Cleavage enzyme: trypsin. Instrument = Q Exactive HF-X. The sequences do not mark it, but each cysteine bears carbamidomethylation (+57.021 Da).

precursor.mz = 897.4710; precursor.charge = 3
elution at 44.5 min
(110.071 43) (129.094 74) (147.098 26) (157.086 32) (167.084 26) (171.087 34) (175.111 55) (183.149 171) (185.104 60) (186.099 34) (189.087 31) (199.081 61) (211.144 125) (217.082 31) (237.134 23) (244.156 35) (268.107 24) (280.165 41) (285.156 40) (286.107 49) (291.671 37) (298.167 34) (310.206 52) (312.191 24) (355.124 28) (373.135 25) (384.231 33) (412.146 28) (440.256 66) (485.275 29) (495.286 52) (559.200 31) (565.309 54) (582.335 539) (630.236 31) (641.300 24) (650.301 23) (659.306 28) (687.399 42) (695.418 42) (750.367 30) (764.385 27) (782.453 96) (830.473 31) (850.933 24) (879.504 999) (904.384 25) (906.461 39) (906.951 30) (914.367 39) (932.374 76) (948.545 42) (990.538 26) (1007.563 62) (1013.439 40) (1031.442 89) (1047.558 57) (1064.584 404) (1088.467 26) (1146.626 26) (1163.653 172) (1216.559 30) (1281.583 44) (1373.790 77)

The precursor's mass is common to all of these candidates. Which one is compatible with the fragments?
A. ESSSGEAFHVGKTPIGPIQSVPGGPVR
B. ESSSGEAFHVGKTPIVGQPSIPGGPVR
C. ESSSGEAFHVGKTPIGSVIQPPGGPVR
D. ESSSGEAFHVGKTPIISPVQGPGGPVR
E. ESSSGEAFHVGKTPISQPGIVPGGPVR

B. The matched b and y ions number 15 for A, 19 for B, 15 for C, 15 for D and 15 for E.

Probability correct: 99%
Fragment annotation: y9 at 879.504 | y6 at 582.335 | y11 at 1064.584 | y12 at 1163.653 | internal-PI-CO at 183.149 | internal-PI at 211.144 | y8 at 782.453 | b10 at 1031.442 | y14 at 1373.790 | b9 at 932.374 | y9++ at 440.256 | y10 at 1007.563 | y11-NH3 at 1047.558 | y6-NH3 at 565.309 | immonium H at 110.071 | y19++ at 948.545 | y7 at 695.418 | y14++ at 687.399 | b10-H2O at 1013.439 | internal-VGQ at 285.156 | b9-H2O at 914.367 | y6++ at 291.671 | b7-H2O at 630.236 | y17++ at 830.473 | b6-H2O at 559.200 | a2 at 189.087 | b2 at 217.082 | b12 at 1216.559 | b13++ at 659.306 | b11 at 1088.467 | y10-NH3 at 990.538 | y12-NH3 at 1146.626 | b4-H2O at 373.135 | a9 at 904.384 | internal-TPI at 312.191 | internal-HV at 237.134 | b13-H2O++ at 650.301